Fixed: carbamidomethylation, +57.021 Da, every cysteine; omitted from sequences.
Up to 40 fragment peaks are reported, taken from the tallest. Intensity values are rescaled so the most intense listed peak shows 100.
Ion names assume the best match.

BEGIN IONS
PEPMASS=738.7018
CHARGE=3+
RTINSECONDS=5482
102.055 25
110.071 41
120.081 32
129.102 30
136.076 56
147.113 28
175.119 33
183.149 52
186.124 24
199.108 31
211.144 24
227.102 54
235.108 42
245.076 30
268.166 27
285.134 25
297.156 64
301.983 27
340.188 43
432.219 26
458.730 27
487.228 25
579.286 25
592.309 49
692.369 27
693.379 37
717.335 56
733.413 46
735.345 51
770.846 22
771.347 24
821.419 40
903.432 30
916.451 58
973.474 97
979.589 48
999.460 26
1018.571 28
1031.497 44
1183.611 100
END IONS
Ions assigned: 102.06 = immonium E; 110.07 = immonium H; 120.08 = immonium F; 136.08 = immonium Y; 175.12 = y1; 183.15 = internal PL-CO; 199.11 = internal PE-CO; 211.14 = internal PL; 227.10 = internal PE; 245.08 = internal ED; 268.17 = internal PLG; 285.13 = b2; 297.16 = internal PAQ; 458.73 = y7²⁺; 592.31 = y10²⁺; 717.34 = b6-H2O; 735.35 = b6; 903.43 = b8; 916.45 = y7; 973.47 = y8; 1031.50 = b9; 1183.61 = y10
Top candidate: HFLYSSPAQPLGPEDLTWR - 0.90
Modifications: none
Calculated monoisotopic mass: 2213.0906 Da
Precursor error: -3.2 ppm
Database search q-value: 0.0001
Observed mass: 2213.084 Da

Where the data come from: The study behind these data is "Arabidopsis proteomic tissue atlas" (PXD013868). organism=Arabidopsis thaliana. Sample details: strain: Columbia-0; genotype: wild type. Enzyme: trypsin. Fragmentation by HCD; spectra measured on Q Exactive HF.